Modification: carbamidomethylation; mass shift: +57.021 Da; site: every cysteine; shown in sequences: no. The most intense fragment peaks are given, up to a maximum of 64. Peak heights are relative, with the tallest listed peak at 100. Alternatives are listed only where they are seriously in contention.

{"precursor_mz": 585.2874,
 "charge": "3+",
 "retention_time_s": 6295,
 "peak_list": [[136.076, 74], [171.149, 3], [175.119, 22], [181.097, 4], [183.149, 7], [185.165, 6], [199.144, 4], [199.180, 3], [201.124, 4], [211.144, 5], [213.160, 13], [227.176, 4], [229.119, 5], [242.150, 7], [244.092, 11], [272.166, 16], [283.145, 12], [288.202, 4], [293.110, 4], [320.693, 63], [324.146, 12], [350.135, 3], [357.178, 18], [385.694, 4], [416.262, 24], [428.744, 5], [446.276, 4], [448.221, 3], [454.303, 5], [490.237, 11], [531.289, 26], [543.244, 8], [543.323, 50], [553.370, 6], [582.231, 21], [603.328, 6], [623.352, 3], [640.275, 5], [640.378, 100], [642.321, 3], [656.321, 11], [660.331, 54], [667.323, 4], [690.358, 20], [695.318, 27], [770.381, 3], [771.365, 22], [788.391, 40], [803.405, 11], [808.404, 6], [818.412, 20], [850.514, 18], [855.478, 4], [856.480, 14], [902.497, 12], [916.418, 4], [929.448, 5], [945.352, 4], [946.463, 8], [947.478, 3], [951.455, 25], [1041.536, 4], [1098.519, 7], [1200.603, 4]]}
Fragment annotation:
  175.119 y1+ +R
  288.202 y2+ +I
  416.262 y3+ +Q
  531.289 y4+ +D
  660.331 y5+ +E
  788.391 y6+ +Q
  951.455 y7+ +Y
  1098.519 y8+ +F
  543.244 b5+
  656.321 b6+ +I
  642.321 y5-H2O+
  770.381 y6-H2O+
  771.365 y6-NH3+
  385.694 y6-H2O++
  357.178 internal DIQ
  136.076 immonium Y
Top hit: ADIQDIFYQEDQIR 0.99
Modified residues: none; Elemental formula: C77H116N20O27; Calculated monoisotopic mass: 1752.8319 Da; Mass error: +4.8 ppm; Explained intensity: 38%; Protein's organism: Mus musculus
Apparently also in the isolation window: VLIQVGYEPLPPTIGR, charge 3, m/z 584.67; its peaks: b2+ 213.160, y4+ 446.276, b4+ 454.303, y5+ 543.323, b5+ 553.370, y6+ 640.378, y8+ 850.514, b8+ 902.497

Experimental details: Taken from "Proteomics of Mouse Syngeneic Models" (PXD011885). Organism(s): Mus musculus. The sample: strain: 4T1; tumor type: breast cancer; extract: membrane-enriched fraction. Protease for the digest: trypsin. Fragmentation was carried out by HCD, with Q Exactive as the instrument.